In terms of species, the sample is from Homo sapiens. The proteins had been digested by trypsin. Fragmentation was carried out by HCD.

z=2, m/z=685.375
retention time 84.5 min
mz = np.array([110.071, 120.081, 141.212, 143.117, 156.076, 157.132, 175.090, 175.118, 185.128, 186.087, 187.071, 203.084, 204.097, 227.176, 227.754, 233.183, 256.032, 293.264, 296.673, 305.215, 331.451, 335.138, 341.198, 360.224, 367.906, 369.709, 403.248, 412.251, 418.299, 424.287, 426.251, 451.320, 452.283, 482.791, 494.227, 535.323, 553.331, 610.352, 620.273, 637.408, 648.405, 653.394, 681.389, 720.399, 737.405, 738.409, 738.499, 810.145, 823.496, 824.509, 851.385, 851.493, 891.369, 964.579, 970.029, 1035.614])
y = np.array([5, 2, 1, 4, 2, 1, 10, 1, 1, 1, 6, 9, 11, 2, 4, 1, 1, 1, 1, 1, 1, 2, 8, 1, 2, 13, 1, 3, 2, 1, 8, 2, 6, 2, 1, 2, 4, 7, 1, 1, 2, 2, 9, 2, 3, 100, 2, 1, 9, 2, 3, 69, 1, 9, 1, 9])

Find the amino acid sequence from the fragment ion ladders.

The precursor, m/z 685.375 with charge state 2+, has neutral mass 1368.735 Da.

Reading from the N-terminal end, the b series starts at a proton (1.007):
b1 452.283: +451.276 = F with the terminal +304.21
b2 553.331: +101.048 = T
b3 610.352: +57.021 = G
b4 681.389: +71.037 = A
b5 738.409: +57.020 = G
b6 851.493: +113.084 = L/I
b7 964.579: +113.086 = L/I
b8 1035.614: +71.035 = A
Subtract the last b ion from the whole peptide (MH+, less water): 316.12 = tentatively C(+57.02) + R, order unknown

Combined: [TMTpro]-FTGAGLLA[gap 316.12]. These steps give only the mass of each gap. I and L are not distinguished.

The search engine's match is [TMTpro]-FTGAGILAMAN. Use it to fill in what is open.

316.12 Da is MAN, whose residues add up to 316.121.
Its calculated mass is 1368.740 Da, and the precursor gives 1368.735.

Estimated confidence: 0.99
Annotated peaks:
738.409	b5
851.493	b6
204.097	y2
175.090	int. AM-CO
964.579	b7
681.389	b4
1035.614	b8
823.496	a6
203.084	int. AM
610.352	b3
452.283	b1
187.071	y2-NH3
553.331	b2
653.394	a4
720.399	b5-H2O
227.176	int. IL
535.323	b2-H2O
120.081	imm F
335.138	y3
305.215	whole tag
185.128	int. LA
157.132	int. LA-CO
186.087	y2-H2O
424.287	a1